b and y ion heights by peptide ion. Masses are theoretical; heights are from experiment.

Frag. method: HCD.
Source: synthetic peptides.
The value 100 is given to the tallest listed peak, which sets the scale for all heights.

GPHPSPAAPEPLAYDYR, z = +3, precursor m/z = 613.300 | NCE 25
[1123.542, 7] "y9"; [1026.489, 6] "y8"; [941.448, 47] "b10"; [897.446, 80] "y7";
[812.405, 3] "b9"; [800.394, 14] "y6"; [715.352, 100] "b8"; [687.310, 36] "y5";
[644.315, 13] "b7"; [616.273, 20] "y4"; [611.814, 7] "b13²⁺"; [597.793, 4] "y10²⁺";
[576.296, 10] "b12²⁺"; [562.275, 42] "y9²⁺"; [519.754, 9] "b11²⁺"; [513.748, 3] "y8²⁺";
[476.225, 2] "b5"; [471.227, 13] "b10²⁺"; [453.209, 4] "y3"; [449.227, 98] "y7²⁺";
[406.706, 22] "b9²⁺"; [358.180, 10] "b8²⁺"; [338.182, 26] "y2"; [322.661, 2] "b7²⁺";
[292.140, 4] "b3"; [175.119, 2] "y1"; [155.081, 1] "b2"

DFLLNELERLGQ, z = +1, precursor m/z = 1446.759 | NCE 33
[1331.732, 100] "y11"; [1300.690, 14] "b11"; [1243.668, 6] "b10"; [1184.663, 4] "y10";
[1130.584, 25] "b9"; [1071.579, 6] "y9"; [974.483, 5] "b8"; [958.495, 6] "y8";
[845.440, 10] "b7"; [844.452, 10] "y7"; [732.356, 28] "b6"; [603.314, 5] "b5";
[602.326, 7] "y5"; [489.271, 12] "b4"; [473.283, 57] "y4"; [376.187, 28] "b3";
[317.182, 2] "y3"; [263.103, 13] "b2"; [147.076, 2] "y1"

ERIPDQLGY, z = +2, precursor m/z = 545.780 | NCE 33
[909.479, 31] "b8"; [852.457, 33] "b7"; [805.409, 1] "y7"; [739.373, 100] "b6";
[692.325, 2] "y6"; [611.315, 63] "b5"; [496.288, 1] "b4"; [455.243, 2] "b8²⁺";
[426.732, 3] "b7²⁺"; [399.235, 13] "b3"; [370.190, 10] "b6²⁺"; [352.187, 5] "y3";
[306.161, 2] "b5²⁺"; [286.151, 12] "b2"; [239.103, 54] "y2"; [182.081, 62] "y1"

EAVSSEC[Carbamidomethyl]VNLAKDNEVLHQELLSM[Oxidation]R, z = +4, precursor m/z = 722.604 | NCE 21
[1013.523, 1] "y17²⁺"; [956.501, 1] "y16²⁺"; [920.121, 2] "y24³⁺"; [899.959, 1] "y15²⁺";
[896.442, 24] "y23³⁺"; [892.456, 1] "y7"; [863.420, 100] "y22³⁺"; [834.409, 54] "y21³⁺";
[805.398, 32] "y20³⁺"; [800.393, 3] "y13²⁺"; [764.397, 1] "y6"; [762.384, 20] "y19³⁺";
[742.880, 2] "y12²⁺"; [685.858, 1] "y11²⁺"; [676.018, 9] "y17³⁺"; [638.003, 2] "y16³⁺";
[635.354, 1] "y5"; [621.337, 2] "y10²⁺"; [603.262, 1] "b6"; [600.309, 3] "y15³⁺";
[576.630, 3] "y14³⁺"; [571.803, 1] "y9²⁺"; [522.270, 1] "y4"; [515.261, 3] "y8²⁺";
[474.219, 1] "b5"; [446.731, 1] "y7²⁺"; [409.186, 1] "y3"; [387.187, 3] "b4";
[318.181, 1] "y5²⁺"; [300.155, 13] "b3"; [201.087, 30] "b2"; [175.119, 1] "y1"

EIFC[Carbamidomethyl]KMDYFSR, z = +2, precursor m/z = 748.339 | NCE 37
[1366.628, 1] "y10"; [1253.544, 37] "y9"; [1106.476, 46] "y8"; [946.445, 60] "y7";
[924.395, 1] "b7"; [818.350, 90] "y6"; [809.368, 1] "b6"; [687.310, 42] "y5";
[627.276, 8] "y9²⁺"; [572.283, 100] "y4"; [553.742, 16] "y8²⁺"; [550.233, 2] "b4";
[473.726, 10] "y7²⁺"; [409.219, 13] "y3"; [390.202, 4] "b3"; [262.151, 12] "y2";
[243.134, 41] "b2"; [175.119, 23] "y1"